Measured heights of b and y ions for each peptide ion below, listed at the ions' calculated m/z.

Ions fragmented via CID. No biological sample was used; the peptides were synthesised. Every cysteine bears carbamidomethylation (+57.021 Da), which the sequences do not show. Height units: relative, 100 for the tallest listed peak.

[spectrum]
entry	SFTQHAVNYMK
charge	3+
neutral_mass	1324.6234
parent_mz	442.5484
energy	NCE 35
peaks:
'147.113' '1' y1
'221.112' '1' y3²⁺
'235.108' '20' b2
'278.133' '1' y4²⁺
'278.153' '1' y2
'301.140' '1' b5²⁺
'327.668' '2' y5²⁺
'336.155' '2' b3
'363.186' '2' y6²⁺
'386.193' '1' b7²⁺
'431.716' '5' y7²⁺
'441.217' '1' y3
'464.214' '1' b4
'495.745' '4' y8²⁺
'524.746' '1' b9²⁺
'546.269' '100' y9²⁺
'555.260' '4' y4
'590.266' '1' b10²⁺
'601.273' '1' b5
'619.803' '5' y10²⁺
'654.328' '2' y5
'672.310' '1' b6
'725.365' '2' y6
'771.378' '1' b7
'862.424' '1' y7
'885.421' '1' b8
'1048.485' '1' b9

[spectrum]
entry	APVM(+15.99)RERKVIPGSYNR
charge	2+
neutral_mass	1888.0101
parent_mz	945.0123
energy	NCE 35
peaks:
'268.166' '1' b3
'415.201' '1' b4
'452.225' '3' y3
'453.246' '2' y8²⁺
'539.257' '7' y4
'542.308' '1' b9²⁺
'571.302' '30' b5
'595.344' '2' y10²⁺
'596.279' '3' y5
'598.850' '2' b10²⁺
'647.377' '1' b11²⁺
'659.865' '5' y11²⁺
'693.331' '33' y6
'700.345' '29' b6
'737.916' '35' y12²⁺
'800.935' '2' b14²⁺
'806.416' '10' y7
'811.433' '11' y13²⁺
'856.446' '46' b7
'857.956' '100' b15²⁺
'860.967' '11' y14²⁺
'909.494' '7' y15²⁺
'984.541' '4' b8
'1033.579' '42' y9
'1083.609' '7' b9
'1189.680' '42' y10
'1196.693' '17' b10
'1318.723' '18' y11
'1350.767' '2' b12
'1714.906' '20' b15

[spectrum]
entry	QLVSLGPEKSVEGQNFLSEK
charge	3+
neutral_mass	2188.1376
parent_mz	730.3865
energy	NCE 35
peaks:
'242.150' '4' b2
'276.155' '2' y2
'312.174' '2' y5²⁺
'341.218' '4' b3
'363.187' '11' y3
'369.195' '1' y6²⁺
'428.250' '2' b4
'433.224' '2' y7²⁺
'476.271' '7' y4
'520.293' '3' b10²⁺
'526.256' '9' y9²⁺
'541.334' '6' b5
'569.827' '3' b11²⁺
'575.791' '4' y10²⁺
'598.356' '40' b6
'619.307' '3' y11²⁺
'623.340' '12' y5
'634.348' '7' b12²⁺
'683.354' '9' y12²⁺
'695.409' '9' b7
'737.383' '7' y6
'783.910' '2' b15²⁺
'796.402' '24' y14²⁺
'824.912' '100' y15²⁺
'857.444' '2' b16²⁺
'865.441' '11' y7
'881.455' '33' y16²⁺
'913.986' '7' b17²⁺
'922.463' '29' y8
'924.971' '54' y17²⁺
'952.546' '2' b9
'1022.023' '3' b19²⁺
'1031.047' '5' y19²⁺
'1039.578' '1' b10
'1051.505' '35' y9
'1138.647' '2' b11
'1150.574' '3' y10
'1237.606' '3' y11
'1267.689' '1' b12
'1324.711' '1' b13
'1365.701' '1' y12
'1452.769' '1' b14

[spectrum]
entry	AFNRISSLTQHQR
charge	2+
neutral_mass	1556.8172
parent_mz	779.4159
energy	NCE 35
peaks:
'303.178' '41' y2
'333.156' '17' b3
'345.190' '6' b6²⁺
'435.233' '15' y7²⁺
'440.236' '31' y3
'445.248' '5' b8²⁺
'489.257' '52' b4
'535.291' '14' y9²⁺
'568.295' '26' y4
'602.341' '14' b5
'613.342' '21' y10²⁺
'628.331' '20' b11²⁺
'669.343' '65' y5
'670.363' '48' y11²⁺
'689.373' '13' b6
'692.360' '59' b12²⁺
'782.427' '8' y6
'869.459' '53' y7
'889.489' '19' b8
'956.491' '100' y8
'990.537' '33' b9
'1069.575' '95' y9
'1118.595' '54' b10
'1225.676' '3' y10
'1255.654' '44' b11
'1383.713' '55' b12

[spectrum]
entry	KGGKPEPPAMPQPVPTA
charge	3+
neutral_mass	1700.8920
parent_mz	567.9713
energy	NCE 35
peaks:
'186.124' '1' b2
'191.103' '1' y2
'243.145' '1' b3
'288.155' '34' y3
'299.171' '1' b6²⁺
'347.698' '1' b7²⁺
'371.240' '1' b4
'387.224' '1' y4
'396.224' '1' b8²⁺
'431.743' '1' b9²⁺
'484.277' '3' y5
'497.263' '5' b10²⁺
'545.789' '1' b11²⁺
'597.336' '1' b6
'609.819' '6' b12²⁺
'612.335' '1' y6
'658.345' '1' b13²⁺
'694.388' '1' b7
'707.879' '100' b14²⁺
'730.384' '1' y14²⁺
'756.406' '1' b15²⁺
'758.895' '1' y15²⁺
'787.406' '1' y16²⁺
'791.441' '1' b8
'806.929' '5' b16²⁺
'840.428' '1' y8
'862.478' '1' b9
'911.466' '1' y9
'993.519' '1' b10
'1008.518' '1' y10
'1090.571' '1' b11
'1105.571' '1' y11
'1218.630' '1' b12
'1414.751' '1' b14